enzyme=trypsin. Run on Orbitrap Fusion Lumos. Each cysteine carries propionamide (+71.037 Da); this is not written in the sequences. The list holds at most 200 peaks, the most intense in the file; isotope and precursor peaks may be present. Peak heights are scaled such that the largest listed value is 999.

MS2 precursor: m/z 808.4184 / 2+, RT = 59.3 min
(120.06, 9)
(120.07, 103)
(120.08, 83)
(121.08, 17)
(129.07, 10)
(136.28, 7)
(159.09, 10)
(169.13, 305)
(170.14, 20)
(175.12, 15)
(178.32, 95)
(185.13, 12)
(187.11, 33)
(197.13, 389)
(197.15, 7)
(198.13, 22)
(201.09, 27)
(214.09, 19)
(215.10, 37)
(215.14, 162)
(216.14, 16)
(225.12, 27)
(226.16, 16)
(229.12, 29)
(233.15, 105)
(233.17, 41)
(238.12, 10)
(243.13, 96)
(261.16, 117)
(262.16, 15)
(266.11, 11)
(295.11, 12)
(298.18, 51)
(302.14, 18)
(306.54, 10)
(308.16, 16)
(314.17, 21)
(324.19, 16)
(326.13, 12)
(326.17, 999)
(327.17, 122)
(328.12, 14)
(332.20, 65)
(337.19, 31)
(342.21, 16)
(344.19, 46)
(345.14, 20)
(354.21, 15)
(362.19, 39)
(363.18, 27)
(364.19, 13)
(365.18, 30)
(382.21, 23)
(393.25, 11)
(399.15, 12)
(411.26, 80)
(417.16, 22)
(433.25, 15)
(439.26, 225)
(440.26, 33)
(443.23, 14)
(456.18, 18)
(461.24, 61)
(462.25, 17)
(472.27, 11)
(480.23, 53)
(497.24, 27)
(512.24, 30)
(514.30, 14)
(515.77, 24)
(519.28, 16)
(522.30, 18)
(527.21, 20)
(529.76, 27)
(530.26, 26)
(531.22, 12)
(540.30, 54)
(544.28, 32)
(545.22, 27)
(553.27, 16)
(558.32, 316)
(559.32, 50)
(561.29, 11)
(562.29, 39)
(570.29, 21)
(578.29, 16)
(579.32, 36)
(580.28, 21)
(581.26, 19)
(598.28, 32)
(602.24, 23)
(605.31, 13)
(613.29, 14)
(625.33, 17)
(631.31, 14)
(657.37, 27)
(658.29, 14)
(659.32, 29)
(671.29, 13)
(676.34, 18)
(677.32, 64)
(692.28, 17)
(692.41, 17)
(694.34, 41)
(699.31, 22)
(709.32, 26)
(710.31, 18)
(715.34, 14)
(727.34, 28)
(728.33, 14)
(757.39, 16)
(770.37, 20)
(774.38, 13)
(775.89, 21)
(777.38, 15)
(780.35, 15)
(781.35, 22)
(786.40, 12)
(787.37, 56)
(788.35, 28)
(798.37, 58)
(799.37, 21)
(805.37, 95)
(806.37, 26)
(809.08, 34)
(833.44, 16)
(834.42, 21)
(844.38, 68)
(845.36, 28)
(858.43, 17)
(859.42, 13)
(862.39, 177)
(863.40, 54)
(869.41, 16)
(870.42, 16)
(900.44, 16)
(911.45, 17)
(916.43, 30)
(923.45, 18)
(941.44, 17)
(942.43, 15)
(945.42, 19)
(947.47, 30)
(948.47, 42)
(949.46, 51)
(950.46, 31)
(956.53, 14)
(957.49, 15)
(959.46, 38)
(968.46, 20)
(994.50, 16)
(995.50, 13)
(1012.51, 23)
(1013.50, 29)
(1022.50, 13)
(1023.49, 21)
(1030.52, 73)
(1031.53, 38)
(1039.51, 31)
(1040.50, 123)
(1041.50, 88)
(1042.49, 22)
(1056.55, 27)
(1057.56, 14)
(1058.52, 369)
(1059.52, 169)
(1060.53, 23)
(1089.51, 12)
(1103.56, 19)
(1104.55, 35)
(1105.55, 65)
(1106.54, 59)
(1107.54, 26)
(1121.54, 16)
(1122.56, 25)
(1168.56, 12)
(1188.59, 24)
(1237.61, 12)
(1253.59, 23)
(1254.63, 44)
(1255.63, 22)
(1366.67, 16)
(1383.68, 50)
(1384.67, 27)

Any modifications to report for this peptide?
No, nothing to report.

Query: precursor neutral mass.
Evaluating 2 × (m/z − 1.00728) gives 1614.822 Da.

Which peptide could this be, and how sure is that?
FLAETDQGPVPVEIT - 99%

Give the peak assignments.
y1 (120.07) | y2 (233.15) | y3 (362.19) | y5 (558.32) | b2 (261.16) | b3 (332.20) | b4 (461.24) | b5 (562.29) | b6 (677.32) | b7 (805.37) | b8 (862.39) | b9 (959.46) | b10 (1058.52) | b12 (1254.63) | b13 (1383.68) | y2-H2O (215.14) | y3-H2O (344.19) | y5-H2O (540.30) | b4-H2O (443.23) | b5-H2O (544.28) | b7-H2O (787.37) | b7-NH3 (788.35) | b8-H2O (844.38) | b8-NH3 (845.36) | b9-H2O (941.44) | b9-NH3 (942.43) | b10-H2O (1040.50) | b12-NH3 (1237.61) | b13-NH3 (1366.67) | a2 (233.17) | a4 (433.25) | a7 (777.38) | a10 (1030.52) | internal AET (302.14) | internal PVE-H2O (308.16) | internal LAE (314.17) | internal PVE (326.17) | internal TDQ (345.14) | internal QGPV (382.21) | internal PVPV (393.25) | internal AETD (417.16) | internal PVEI (439.26) | immonium F (120.08) | immonium F M+1 (121.08) | y2-H2O M+1 (216.14) | b2 M+1 (262.16) | internal PVE M+1 (327.17) | internal PVEI M+1 (440.26) | y5 M+1 (559.32) | b8 M+1 (863.40) | a10 M+1 (1031.53) | b10 M+1 (1059.52) | b10 M+2 (1060.53) | b12 M+1 (1255.63) | b13 M+1 (1384.67)

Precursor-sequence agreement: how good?
Error +5.0 ppm vs. calculated m/z 808.4143.

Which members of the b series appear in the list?
b2, b3, b4, b5, b6, b7, b8, b9, b10, b12 and b13.